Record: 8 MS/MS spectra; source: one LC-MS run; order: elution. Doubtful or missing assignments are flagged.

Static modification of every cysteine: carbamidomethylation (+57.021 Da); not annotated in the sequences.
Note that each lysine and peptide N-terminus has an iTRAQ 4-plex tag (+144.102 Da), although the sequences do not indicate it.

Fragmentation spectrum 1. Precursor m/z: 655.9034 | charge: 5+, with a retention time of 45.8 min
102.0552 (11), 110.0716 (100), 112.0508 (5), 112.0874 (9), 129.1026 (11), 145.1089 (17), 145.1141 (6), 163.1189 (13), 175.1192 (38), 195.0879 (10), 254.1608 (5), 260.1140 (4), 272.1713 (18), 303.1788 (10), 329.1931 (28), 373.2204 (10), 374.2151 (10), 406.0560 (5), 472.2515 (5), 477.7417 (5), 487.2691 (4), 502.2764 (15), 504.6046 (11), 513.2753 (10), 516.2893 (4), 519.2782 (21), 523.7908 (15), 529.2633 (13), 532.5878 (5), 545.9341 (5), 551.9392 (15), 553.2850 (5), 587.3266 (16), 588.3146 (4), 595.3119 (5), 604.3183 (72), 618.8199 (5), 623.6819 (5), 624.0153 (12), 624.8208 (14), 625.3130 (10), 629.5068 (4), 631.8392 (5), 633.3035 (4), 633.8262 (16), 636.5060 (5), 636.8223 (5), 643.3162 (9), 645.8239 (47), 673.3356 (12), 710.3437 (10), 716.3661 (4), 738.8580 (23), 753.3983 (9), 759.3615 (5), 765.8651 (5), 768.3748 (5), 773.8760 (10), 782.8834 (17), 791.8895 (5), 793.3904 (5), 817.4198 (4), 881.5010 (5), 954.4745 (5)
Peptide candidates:
#1 IDASKNEEDEGHSNSS[Phospho]PRHTEAAAAQR | good, 90%
Modified residues: phosphorylation on S16
Molecular formula: C123[13C]6H208N43[15N]2O53P
Protein match: Heterogeneous nuclear ribonucleoprotein D0 (Hnrnpd, Q60668)
Species: Mus musculus
Fragment matches:
ion	m/z
immonium E	102.0552
immonium H	110.0716
immonium R-NH3	112.0874
tag ion	145.1089
y_1	175.1192
GH internal	195.0879
PR internal	254.1608
y_2	303.1788
b_2	373.2204
y_3	374.2151
y_9^2	477.7417
b_4-H2O	513.2753
y_5	516.2893
b_7^2	523.7908
y_6	587.3266
b_8^2	588.3146
y_11-H2O^2	595.3119
y_11^2	604.3183
b_9-H2O^2	636.8223
b_9^2	645.8239
b_10^2	710.3437
y_7	716.3661
b_11^2	738.8580
y_15-H3PO4^2	782.8834
y_8	817.4198
y_9	954.4745

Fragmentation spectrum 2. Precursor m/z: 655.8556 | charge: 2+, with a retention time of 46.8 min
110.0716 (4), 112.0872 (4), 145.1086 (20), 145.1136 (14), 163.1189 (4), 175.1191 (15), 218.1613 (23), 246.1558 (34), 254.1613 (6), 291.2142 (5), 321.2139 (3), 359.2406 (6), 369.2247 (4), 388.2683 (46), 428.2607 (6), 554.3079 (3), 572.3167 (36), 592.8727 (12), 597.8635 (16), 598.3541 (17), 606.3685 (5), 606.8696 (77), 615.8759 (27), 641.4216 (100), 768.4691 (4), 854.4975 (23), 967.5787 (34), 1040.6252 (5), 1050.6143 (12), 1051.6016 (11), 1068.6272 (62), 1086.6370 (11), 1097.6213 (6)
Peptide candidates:
#1 TLSGS[Phospho]PRPK | firm, 98%
Modified residues: phosphorylation on S5
Molecular formula: C48[13C]6H96N15[15N]2O18P
Protein match: CDK5 and ABL1 enzyme substrate 1 (Cables1, Q9ESJ1)
Species: Mus musculus
Fragment matches:
ion	m/z
immonium R-NH3	112.0872
tag ion	145.1086
a_1	218.1613
b_1	246.1558
PR internal	254.1613
y_1	291.2142
y_4^2	321.2139
b_2	359.2406
y_2	388.2683
b_3-H2O	428.2607
b_5-H3PO4	572.3167
precursor-H3PO4^2	606.8696
y_4	641.4216
y_7-H3PO4	854.4975
y_8-H3PO4	967.5787

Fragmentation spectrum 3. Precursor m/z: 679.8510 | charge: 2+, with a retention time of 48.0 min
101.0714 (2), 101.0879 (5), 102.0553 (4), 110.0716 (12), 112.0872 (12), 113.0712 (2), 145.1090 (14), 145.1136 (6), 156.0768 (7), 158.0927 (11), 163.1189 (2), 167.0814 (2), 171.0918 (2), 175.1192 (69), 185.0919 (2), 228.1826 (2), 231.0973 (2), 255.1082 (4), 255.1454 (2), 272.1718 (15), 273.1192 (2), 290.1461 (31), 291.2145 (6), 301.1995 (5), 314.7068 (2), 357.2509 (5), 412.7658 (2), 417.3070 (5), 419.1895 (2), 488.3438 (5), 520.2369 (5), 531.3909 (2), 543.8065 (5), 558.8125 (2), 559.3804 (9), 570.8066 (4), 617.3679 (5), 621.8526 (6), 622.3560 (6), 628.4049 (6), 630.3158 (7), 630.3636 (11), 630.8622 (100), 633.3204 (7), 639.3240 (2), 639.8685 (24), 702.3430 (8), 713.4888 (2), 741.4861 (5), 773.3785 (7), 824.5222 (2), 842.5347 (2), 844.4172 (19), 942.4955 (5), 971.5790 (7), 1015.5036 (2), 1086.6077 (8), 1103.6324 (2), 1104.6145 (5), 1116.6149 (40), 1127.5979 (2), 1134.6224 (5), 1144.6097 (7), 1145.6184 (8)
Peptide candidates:
#1 KAAS[Phospho]LTEDR | firm, 99%
Modified residues: phosphorylation on S4
Molecular formula: C48[13C]6H96N15[15N]2O21P
Protein match: Eukaryotic translation initiation factor 4 gamma 1 (Eif4g1, Q6NZJ6)
Species: Mus musculus
Fragment matches:
ion	m/z
immonium E	102.0553
immonium R-NH3	112.0872
tag ion	145.1090
y_1-NH3	158.0927
y_1	175.1192
TE internal	231.0973
y_2-NH3	273.1192
y_2	290.1461
b_4-H3PO4^2	314.7068
b_1	417.3070
y_3	419.1895
b_2	488.3438
y_4	520.2369
a_3	531.3909
b_8-H3PO4^2	543.8065
b_3	559.3804
b_4-H3PO4	628.4049
precursor-H3PO4^2	630.8622
y_5	633.3204
y_6-H3PO4	702.3430
b_5-H3PO4	741.4861
y_7-H3PO4	773.3785
b_6-H3PO4	842.5347
y_8-H3PO4	844.4172
b_7-H3PO4	971.5790
b_8-H3PO4	1086.6077

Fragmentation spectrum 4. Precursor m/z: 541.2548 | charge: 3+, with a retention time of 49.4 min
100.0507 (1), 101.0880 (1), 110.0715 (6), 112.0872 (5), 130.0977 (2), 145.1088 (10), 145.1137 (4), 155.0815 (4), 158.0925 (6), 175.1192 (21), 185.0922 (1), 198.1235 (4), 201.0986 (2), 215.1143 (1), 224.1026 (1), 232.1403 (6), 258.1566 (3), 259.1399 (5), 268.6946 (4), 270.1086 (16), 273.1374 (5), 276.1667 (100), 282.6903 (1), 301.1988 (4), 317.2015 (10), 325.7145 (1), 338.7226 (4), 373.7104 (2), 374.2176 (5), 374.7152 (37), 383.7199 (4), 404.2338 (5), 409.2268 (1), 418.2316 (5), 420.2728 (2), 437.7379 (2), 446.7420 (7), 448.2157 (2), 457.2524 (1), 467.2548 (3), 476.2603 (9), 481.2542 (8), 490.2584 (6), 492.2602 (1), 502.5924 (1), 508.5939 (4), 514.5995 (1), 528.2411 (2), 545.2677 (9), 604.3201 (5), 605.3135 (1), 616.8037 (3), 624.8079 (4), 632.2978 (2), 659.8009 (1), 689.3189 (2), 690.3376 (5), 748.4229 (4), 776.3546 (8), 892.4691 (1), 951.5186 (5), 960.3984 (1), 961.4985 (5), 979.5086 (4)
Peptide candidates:
#1 FKS[Phospho]DSGSPGDTR | firm, 99%
Modified residues: phosphorylation on S3
Molecular formula: C59[13C]6H105N18[15N]2O26P
Protein match: Rho GTPase-activating protein 21 (Arhgap21, Q6DFV3)
Species: Mus musculus
Fragment matches:
ion	m/z
immonium R-NH3	112.0872
tag ion	145.1088
PG internal	155.0815
y_1-NH3	158.0925
y_1	175.1192
SP internal	185.0922
y_2-H2O	258.1566
y_2-NH3	259.1399
PGD internal	270.1086
y_5^2	273.1374
y_2	276.1667
b_2^2	282.6903
b_3-H3PO4^2	317.2015
b_4-H3PO4^2	374.7152
b_5-H3PO4^2	418.2316
b_6-H3PO4^2	446.7420
y_4	448.2157
b_7-H3PO4^2	490.2584
precursor-H3PO4^3	508.5939
y_5-NH3	528.2411
y_5	545.2677
y_11-H3PO4^2	616.8037
b_10-H3PO4^2	624.8079
y_6	632.2978
y_7	689.3189
b_4-H3PO4	748.4229
y_8	776.3546
b_6-H3PO4	892.4691
y_10-H3PO4	960.3984
b_7-H3PO4	979.5086

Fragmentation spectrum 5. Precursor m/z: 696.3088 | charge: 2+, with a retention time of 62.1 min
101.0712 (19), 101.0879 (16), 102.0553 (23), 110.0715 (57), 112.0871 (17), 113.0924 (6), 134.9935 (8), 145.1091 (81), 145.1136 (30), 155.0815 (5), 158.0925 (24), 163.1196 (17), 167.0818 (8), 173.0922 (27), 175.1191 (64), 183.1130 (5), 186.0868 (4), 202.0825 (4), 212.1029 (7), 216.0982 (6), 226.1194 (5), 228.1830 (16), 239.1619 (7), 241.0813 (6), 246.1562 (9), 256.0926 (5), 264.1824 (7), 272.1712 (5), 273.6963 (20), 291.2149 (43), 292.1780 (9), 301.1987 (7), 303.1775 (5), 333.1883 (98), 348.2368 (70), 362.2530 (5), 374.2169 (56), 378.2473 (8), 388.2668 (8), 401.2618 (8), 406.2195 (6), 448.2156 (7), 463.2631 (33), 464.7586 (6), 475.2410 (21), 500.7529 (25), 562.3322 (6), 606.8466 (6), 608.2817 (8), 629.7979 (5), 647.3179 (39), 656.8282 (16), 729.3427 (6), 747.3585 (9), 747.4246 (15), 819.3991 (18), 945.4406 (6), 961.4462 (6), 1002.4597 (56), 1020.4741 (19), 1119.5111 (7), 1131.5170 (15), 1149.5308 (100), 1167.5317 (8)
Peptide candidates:
#1 FGGS[Phospho]GSQVDSAR | firm, 98%
Modified residues: phosphorylation on S4
Molecular formula: C51[13C]3H87N17[15N]O23P
Protein match: 26S proteasome non-ATPase regulatory subunit 2 (Psmd2, Q8VDM4)
Species: Mus musculus
Fragment matches:
ion	m/z
immonium Q	101.0712
immonium R-NH3	112.0871
tag ion	145.1091
y_1-NH3	158.0925
y_1	175.1191
y_2	246.1562
a_1	264.1824
b_1	292.1780
y_3	333.1883
b_3	406.2195
y_4	448.2156
b_4-H3PO4	475.2410
precursor-H3PO4^2	647.3179
b_7-H3PO4	747.3585
y_8	819.3991
y_10-H3PO4	945.4406
b_9-H3PO4	961.4462
y_11-H3PO4	1002.4597
b_11-H3PO4	1119.5111

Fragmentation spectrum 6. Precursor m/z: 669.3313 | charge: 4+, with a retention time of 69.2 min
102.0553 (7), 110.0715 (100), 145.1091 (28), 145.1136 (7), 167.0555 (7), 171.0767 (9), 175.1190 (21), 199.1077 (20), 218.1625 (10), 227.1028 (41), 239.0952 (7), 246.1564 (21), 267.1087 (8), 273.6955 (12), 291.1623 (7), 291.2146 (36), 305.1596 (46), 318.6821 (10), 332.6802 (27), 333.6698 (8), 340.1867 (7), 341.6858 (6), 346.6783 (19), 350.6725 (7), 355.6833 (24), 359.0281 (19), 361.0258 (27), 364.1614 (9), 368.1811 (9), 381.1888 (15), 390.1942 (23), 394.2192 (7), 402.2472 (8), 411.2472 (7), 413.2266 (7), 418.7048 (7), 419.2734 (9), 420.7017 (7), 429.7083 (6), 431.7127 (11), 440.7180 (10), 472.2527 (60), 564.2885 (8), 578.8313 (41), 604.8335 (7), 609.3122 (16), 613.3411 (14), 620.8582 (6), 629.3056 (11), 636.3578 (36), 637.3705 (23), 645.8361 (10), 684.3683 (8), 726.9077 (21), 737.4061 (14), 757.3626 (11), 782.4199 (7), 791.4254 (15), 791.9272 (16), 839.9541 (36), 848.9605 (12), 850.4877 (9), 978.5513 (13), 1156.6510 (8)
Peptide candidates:
#1 TPEHTSTPELNS[Phospho]PQRENLQK | fair, 65%
#2 TPEHT[Phospho]STPELNSPQRENLQK | speculative, 15%
#3 TPEHTS[Phospho]TPELNSPQRENLQK | speculative, 15%
Protein match: WD repeat and coiled-coil-containing protein (Wdcp, Q6NV72)
Species: Mus musculus
Fragment matches (first sequence):
ion	m/z
immonium E	102.0553
immonium H	110.0715
tag ion	145.1091
TP internal	199.1077
a_1	218.1625
PE internal	227.1028
b_1	246.1564
EH internal	267.1087
y_1	291.2146
b_4^2	305.1596
PEL internal	340.1867
b_5-H2O^2	346.6783
b_5^2	355.6833
PEH internal	364.1614
b_6-H2O^2	390.1942
y_2-NH3	402.2472
y_2	419.2734
b_7-H2O^2	440.7180
b_3	472.2527
y_8^2	578.8313
b_4	609.3122
y_9-H3PO4^2	613.3411
y_11-H3PO4^2	726.9077
y_12-H3PO4^2	791.4254
y_12-H3PO4^2 13C	791.9272
y_13-H3PO4^2	839.9541
y_8	1156.6510

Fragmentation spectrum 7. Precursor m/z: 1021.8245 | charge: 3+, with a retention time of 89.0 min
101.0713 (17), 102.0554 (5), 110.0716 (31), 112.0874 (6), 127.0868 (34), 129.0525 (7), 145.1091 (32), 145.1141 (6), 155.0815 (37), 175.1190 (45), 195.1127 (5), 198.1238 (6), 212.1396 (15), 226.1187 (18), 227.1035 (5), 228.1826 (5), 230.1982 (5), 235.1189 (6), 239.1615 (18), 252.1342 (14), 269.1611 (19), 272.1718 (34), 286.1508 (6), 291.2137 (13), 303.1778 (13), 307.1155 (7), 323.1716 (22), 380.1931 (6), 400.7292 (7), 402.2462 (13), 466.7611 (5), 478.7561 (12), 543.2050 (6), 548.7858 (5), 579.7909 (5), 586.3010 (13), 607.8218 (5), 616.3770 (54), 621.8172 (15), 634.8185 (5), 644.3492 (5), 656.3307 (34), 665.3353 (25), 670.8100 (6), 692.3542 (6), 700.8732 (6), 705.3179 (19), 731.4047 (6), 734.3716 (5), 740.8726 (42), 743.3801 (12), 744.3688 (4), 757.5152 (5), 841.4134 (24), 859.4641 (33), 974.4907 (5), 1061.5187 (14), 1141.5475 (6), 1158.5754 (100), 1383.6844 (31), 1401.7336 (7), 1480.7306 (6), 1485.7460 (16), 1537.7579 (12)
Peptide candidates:
#1 ISNNARSS[Phospho]GTGASVGPPQPSDQDTLVQR | tentative, 50%
#2 ISNNARS[Phospho]SGTGASVGPPQPSDQDTLVQR | tentative, 45%
Protein match: PDZ and LIM domain protein 5 (Pdlim5, Q8CI51)
Species: Mus musculus
Fragment matches (first sequence):
ion	m/z
immonium Q	101.0713
immonium R-NH3	112.0874
GP-CO internal	127.0868
tag ion	145.1091
GP internal	155.0815
y_1	175.1190
PP internal	195.1127
PQ-CO internal	198.1238
PQ internal	226.1187
a_1	230.1982
GPP internal	252.1342
y_2-NH3	286.1508
y_2	303.1778
PPQ internal	323.1716
GPPQ internal	380.1931
b_6^2	400.7292
y_3	402.2462
b_8-H3PO4^2	478.7561
PSDQD internal	543.2050
y_10^2	579.7909
b_11-H3PO4^2	586.3010
y_5	616.3770
b_12-H3PO4^2	621.8172
y_11-H2O^2	634.8185
b_5	644.3492
b_13-H3PO4^2	665.3353
b_12^2	670.8100
b_13-H2O^2	705.3179
y_6	731.4047
y_13^2	740.8726
b_15-H3PO4^2	743.3801
y_7	859.4641
y_8	974.4907
y_9	1061.5187
y_10-NH3	1141.5475
y_10	1158.5754
y_12	1383.6844
y_13	1480.7306
b_15-H3PO4	1485.7460
y_14	1537.7579

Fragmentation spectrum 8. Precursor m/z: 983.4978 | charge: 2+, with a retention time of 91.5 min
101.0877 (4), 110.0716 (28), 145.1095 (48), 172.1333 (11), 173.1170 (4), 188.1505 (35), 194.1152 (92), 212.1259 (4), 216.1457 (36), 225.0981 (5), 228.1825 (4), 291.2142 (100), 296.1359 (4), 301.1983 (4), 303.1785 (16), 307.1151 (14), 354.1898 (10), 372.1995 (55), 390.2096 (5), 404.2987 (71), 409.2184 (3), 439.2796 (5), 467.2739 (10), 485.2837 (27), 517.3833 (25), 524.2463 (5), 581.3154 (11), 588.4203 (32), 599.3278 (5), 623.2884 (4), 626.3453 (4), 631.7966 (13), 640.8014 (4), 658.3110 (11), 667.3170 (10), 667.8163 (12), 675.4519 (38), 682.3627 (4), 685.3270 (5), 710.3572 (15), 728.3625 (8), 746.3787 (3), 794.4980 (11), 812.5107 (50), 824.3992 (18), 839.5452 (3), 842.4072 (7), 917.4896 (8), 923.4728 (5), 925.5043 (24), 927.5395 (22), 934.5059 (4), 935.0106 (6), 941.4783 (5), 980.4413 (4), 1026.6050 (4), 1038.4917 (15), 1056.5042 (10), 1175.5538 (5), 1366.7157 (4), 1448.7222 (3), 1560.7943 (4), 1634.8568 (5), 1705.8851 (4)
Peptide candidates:
#1 ASS[Phospho]LNENVDHSALLK | firm, 99%
Modified residues: phosphorylation on S3
Molecular formula: C75[13C]6H137N22[15N]2O30P
Protein match: Neurabin-2 (Ppp1r9b, Q6R891)
Species: Mus musculus
Fragment matches:
ion	m/z
immonium H	110.0716
tag ion	145.1095
a_1	188.1505
b_1	216.1457
HS internal	225.0981
y_1	291.2142
HSA internal	296.1359
b_2	303.1785
b_3-H3PO4	372.1995
y_2	404.2987
HSAL internal	409.2184
b_4-H3PO4	485.2837
y_3	517.3833
y_4	588.4203
b_5-H3PO4	599.3278
y_10-H2O^2	626.3453
b_11-H3PO4^2	640.8014
y_5	675.4519
b_6-H3PO4	728.3625
y_6-H2O	794.4980
y_6	812.5107
b_7-H3PO4	842.4072
y_7	927.5395
precursor-H3PO4^2	934.5059
precursor-H3PO4^2 13C	935.0106
b_8-H3PO4	941.4783
y_8	1026.6050
b_9-H3PO4	1056.5042
y_11-NH3	1366.7157

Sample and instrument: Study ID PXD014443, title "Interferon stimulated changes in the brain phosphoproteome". Source organism: Mus musculus. The study asks how type I interferon (IFN-α) changes protein phosphorylation in the brain. Primary mouse microglia and astrocytes were treated with IFN-α for 0, 5, 15 and 30 min, and cerebella of transgenic GIFN39 mice with brain-targeted IFN-α production were compared with wild-type mice. Conditions were multiplexed with isobaric labels, and peptides were split into phospho-enriched and non-phosphorylated populations with HILIC fractionation. Recorded for this sample: material: primary astrocytes; extract: singly phosphorylated peptides; fraction: 2. The protease used was trypsin. The instrument was Q Exactive.